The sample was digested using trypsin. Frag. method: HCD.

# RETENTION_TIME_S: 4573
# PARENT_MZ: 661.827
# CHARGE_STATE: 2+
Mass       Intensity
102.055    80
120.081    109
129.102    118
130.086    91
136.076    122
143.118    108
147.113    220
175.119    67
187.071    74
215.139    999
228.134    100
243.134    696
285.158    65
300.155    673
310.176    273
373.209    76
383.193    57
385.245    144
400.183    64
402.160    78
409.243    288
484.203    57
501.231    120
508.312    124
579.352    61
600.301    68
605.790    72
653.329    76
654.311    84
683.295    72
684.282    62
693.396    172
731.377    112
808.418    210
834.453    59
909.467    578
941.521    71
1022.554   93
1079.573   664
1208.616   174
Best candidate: NGDINADFSQLK via the M+1 peak (0.20) or SAAYEILSDPEK (0.20) or other (0.60)
Different peptides fit this precursor.
Labelled peaks under the best match: 147.113 -> y1+, 808.418 -> y7+, 129.102 -> y1-H2O+, 120.081 -> imm(F), 130.086 -> y1-NH3+, 400.183 -> b4+